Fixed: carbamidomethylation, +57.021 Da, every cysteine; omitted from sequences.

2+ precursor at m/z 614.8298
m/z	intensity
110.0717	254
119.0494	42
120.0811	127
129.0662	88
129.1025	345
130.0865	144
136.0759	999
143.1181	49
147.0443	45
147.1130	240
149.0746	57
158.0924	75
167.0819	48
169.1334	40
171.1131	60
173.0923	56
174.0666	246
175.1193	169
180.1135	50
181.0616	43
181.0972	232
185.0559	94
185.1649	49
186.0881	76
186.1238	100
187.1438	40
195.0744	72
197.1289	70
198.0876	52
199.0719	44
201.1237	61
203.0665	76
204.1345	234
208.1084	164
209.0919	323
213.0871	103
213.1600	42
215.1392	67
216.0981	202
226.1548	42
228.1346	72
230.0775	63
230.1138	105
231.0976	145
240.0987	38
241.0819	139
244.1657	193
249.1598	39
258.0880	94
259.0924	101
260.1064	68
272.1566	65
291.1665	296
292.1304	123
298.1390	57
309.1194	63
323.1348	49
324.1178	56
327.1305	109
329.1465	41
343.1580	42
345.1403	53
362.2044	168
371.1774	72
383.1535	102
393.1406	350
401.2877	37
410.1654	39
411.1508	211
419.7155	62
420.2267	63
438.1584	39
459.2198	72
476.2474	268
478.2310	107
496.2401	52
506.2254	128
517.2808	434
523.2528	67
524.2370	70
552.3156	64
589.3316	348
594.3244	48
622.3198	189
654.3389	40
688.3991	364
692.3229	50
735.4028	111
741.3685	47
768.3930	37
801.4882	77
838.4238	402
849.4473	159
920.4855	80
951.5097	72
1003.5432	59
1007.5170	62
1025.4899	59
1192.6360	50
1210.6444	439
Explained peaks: 129.1025 y1-H2O; 130.0865 y1-NH3; 147.1130 y1; 186.1238 y2-H2O; 198.0876 int(ASG-H2O); 204.1345 y2; 208.1084 b2-H2O; 209.0919 b2-NH3; 216.0981 int(ASG); 291.1665 y3; 323.1348 b3-H2O; 324.1178 b3-NH3; 362.2044 y4; 410.1654 b4-H2O; 411.1508 b4-NH3; 459.2198 y5-NH3; 476.2474 y5; 523.2528 b5-H2O; 524.2370 b5-NH3; 589.3316 y6; 622.3198 b6-H2O; 688.3991 y7; 735.4028 b7-H2O; 801.4882 y8; 849.4473 b8-H2O; 920.4855 b9-H2O; 1003.5432 y10; 1007.5170 b10-H2O
Likeliest peptide: QPDSLVINASGK
Confidence in the match: firm
Elemental formula: C52H89N15O19
Error: -0.7 ppm
Backbone bonds with an ion: 9 of 11
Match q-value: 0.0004
Measured neutral mass: 1227.645 Da

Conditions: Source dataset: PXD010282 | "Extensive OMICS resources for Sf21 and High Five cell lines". The study's record names Spodoptera frugiperda and Trichoplusia ni. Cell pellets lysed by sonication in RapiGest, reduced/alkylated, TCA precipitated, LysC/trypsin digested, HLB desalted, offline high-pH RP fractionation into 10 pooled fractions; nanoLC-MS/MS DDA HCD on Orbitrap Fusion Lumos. Experimental condition: strain: Sf21; material: cells; extract: tryptic peptides, high pH reversed-phase prefractionated; method: MaxQuant Andromeda peak list, HCD FTMS. Enzyme used for proteolysis: trypsin. Processing: isotope clusters collapsed and converted to charge 1; other peaks left as measured.